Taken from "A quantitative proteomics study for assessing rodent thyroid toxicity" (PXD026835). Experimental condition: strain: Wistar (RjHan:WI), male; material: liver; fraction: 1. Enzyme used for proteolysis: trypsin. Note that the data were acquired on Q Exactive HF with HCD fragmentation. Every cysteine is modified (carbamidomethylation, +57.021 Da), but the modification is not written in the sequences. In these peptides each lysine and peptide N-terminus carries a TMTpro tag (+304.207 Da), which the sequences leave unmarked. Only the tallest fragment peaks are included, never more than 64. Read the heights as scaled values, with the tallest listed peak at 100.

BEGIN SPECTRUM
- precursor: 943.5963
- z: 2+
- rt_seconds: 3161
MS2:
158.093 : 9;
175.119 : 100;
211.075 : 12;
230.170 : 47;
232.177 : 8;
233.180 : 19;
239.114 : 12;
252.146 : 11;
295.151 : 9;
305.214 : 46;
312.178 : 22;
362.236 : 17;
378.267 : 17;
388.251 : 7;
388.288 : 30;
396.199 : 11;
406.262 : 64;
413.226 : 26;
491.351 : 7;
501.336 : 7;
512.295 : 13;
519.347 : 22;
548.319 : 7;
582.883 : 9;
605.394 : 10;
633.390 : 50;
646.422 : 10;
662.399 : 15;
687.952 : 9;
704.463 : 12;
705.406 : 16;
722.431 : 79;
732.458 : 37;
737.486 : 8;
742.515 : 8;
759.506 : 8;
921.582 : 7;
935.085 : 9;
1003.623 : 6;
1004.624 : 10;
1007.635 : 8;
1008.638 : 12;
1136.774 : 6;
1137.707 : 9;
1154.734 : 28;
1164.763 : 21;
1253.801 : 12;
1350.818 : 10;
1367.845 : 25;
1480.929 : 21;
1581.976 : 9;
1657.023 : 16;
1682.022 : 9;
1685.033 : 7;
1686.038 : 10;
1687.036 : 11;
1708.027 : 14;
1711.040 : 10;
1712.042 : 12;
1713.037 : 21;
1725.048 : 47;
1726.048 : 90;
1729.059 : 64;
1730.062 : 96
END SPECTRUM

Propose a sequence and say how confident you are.
TLNVKPLVTHR (99%)

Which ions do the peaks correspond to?
- y1, 175.119
- y2, 312.178
- y3, 413.226
- y4, 512.295
- y6, 722.431
- y7, 1154.734
- y8, 1253.801
- y9, 1367.845
- y10, 1480.929
- b1, 406.262
- b2, 519.347
- b3, 633.390
- b4, 732.458
- b5, 1164.763
- b5++, 582.883
- b7++, 687.952
- b8++, 737.486
- y1-NH3, 158.093
- y2-NH3, 295.151
- y3-NH3, 396.199
- y6-NH3, 705.406
- y7-NH3, 1137.707
- y9-NH3, 1350.818
- b2-H2O, 501.336
- a1, 378.267
- a2, 491.351
- a3, 605.394
- a4, 704.463
- p-NH3++, 935.085
- int(TH), 239.114
- int(PLVTH), 548.319
- int(NVK), 646.422
- int(VKPL), 742.515
- int(LNVK), 759.506
- cleaved tag, 305.214

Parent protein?
Sorbitol dehydrogenase (Sord, P27867), residues 315 to 325.

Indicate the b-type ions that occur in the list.
b1, b2, b3, b4, b5, b7 and b8.